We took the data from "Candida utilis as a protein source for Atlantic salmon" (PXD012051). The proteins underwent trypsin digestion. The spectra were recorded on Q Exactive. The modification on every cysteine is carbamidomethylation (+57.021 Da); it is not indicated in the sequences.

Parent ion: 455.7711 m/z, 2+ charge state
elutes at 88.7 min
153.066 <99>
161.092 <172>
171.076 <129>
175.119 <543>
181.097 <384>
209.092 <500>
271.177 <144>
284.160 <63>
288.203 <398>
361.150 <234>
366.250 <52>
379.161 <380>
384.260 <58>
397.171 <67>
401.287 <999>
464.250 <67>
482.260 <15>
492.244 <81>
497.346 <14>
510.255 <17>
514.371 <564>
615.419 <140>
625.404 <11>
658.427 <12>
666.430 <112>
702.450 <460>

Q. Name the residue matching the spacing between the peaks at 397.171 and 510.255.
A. The step is 113.084; leucine or isoleucine (L/I) has residue mass 113.084 and matches it.

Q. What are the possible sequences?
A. [-17.0265]-QPSTILLR
ID confidence: very strong
Close rivals: none found

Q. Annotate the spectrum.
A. {"y1": 175.119, "a2": 181.097, "b2": 209.092, "y2-NH3": 271.177, "y2": 288.203, "b4-H2O": 379.161, "y3-NH3": 384.260, "b4": 397.171, "y3": 401.287, "a5": 482.260, "b5-H2O": 492.244, "y4-NH3": 497.346, "b5": 510.255, "y4": 514.371, "y5": 615.419, "y6": 702.450}

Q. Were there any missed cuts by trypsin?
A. It has none.

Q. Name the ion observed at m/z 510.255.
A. The peak at m/z 510.255 is b5: the first 5 residues (QPSTI), charge 1+.

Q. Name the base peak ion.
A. At m/z 401.287 the ion is y3, which denotes the last 3 residues (LLR), charge 1+.